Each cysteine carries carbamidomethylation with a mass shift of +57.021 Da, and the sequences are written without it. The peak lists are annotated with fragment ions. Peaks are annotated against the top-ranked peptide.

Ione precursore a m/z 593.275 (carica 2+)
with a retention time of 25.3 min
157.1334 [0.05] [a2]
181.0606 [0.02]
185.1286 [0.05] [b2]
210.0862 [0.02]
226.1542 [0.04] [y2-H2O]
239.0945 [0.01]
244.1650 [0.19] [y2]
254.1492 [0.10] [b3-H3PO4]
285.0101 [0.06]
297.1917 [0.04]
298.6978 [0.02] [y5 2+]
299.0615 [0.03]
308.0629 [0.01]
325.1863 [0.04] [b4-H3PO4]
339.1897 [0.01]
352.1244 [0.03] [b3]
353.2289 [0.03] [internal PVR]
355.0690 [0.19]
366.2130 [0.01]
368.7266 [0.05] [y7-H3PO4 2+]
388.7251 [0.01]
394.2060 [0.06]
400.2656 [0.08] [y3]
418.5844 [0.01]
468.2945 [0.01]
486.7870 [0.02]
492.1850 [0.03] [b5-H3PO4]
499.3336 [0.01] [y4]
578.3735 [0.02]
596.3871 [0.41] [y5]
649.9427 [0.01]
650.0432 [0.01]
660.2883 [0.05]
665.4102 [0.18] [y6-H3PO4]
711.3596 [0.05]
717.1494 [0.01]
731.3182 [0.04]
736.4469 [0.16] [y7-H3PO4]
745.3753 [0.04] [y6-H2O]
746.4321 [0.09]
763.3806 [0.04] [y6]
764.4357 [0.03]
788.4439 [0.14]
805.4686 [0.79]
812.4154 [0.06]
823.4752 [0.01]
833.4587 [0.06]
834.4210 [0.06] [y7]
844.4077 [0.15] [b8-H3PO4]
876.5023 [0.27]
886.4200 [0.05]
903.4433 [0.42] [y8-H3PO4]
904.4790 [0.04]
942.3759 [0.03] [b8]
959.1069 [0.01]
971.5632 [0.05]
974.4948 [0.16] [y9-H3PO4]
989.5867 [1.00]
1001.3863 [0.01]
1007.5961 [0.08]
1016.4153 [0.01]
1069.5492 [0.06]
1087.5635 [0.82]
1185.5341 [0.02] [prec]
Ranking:
  LAS[+79.9663]AS[+79.9663]PVRPK (0.99)
Modifications: phosphorylation on S3 and phosphorylation on S5; Formula: C45H82N14O19P2; Theoretical neutral mass: 1184.5356 Da; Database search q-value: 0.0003; Order not shown by the fragments: L1-A2, P9-K10

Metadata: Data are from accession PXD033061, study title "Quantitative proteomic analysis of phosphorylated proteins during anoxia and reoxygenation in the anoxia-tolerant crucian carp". The sample derives from Carassius carassius. Sample details: material: brain; extract: phosphopeptides (TiO2 enrichment). Cleavage enzyme: trypsin. The mass spectrometer was Q Exactive.